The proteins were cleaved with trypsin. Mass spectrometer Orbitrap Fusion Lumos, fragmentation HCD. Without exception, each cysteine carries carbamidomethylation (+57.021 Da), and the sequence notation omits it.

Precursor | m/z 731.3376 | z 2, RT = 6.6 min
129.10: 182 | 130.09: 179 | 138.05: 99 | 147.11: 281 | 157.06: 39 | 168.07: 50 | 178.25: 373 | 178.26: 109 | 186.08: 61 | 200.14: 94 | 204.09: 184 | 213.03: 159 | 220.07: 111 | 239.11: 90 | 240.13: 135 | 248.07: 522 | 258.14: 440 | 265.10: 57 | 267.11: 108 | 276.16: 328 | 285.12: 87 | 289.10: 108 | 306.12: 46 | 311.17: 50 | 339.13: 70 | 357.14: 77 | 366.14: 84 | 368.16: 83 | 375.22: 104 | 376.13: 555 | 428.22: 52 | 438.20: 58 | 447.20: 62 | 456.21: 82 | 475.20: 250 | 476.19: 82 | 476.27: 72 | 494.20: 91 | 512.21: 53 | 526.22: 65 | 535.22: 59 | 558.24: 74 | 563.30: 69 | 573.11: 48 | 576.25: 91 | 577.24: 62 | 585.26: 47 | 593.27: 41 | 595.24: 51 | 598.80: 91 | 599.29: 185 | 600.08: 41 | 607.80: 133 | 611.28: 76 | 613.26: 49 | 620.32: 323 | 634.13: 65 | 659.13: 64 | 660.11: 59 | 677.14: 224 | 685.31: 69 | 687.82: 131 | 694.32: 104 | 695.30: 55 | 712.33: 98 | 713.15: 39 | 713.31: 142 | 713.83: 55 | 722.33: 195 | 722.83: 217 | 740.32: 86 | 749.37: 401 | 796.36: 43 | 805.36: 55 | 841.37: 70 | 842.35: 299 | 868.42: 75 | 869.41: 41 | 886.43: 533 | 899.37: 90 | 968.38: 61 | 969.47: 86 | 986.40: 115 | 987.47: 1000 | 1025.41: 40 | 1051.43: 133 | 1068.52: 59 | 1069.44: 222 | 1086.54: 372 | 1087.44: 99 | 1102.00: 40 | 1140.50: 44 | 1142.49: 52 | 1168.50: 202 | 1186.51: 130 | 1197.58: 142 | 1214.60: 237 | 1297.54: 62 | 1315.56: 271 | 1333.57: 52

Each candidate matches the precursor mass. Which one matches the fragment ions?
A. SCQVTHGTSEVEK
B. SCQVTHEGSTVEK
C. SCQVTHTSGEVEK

B, sequence SCQVTHEGSTVEK. Count the b and y ions that match: 18 for A, 24 for B and 18 for C.

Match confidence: 99%
Peak labels:
  147.11 y1
  276.16 y2
  375.22 y3
  476.27 y4
  563.30 y5
  620.32 y6
  749.37 y7
  886.43 y8
  987.47 y9
  1086.54 y10
  1214.60 y11
  607.80 y11++
  687.82 y12++
  248.07 b2
  376.13 b3
  475.20 b4
  576.25 b5
  713.31 b6
  842.35 b7
  899.37 b8
  986.40 b9
  1087.44 b10
  1186.51 b11
  1315.56 b12
  129.10 y1-H2O
  130.09 y1-NH3
  258.14 y2-H2O
  868.42 y8-H2O
  969.47 y9-H2O
  1197.58 y11-NH3
  598.80 y11-H2O++
  599.29 y11-NH3++
  558.24 b5-H2O
  695.30 b6-H2O
  1069.44 b10-H2O
  535.22 b10-H2O++
  1168.50 b11-H2O
  1297.54 b12-H2O
  220.07 a2
  447.20 a4
  685.31 a6
  722.33 prec-H2O++
  722.83 prec-NH3++
  239.11 int TH
  267.11 int HE
  289.10 int CQ
  368.16 int THE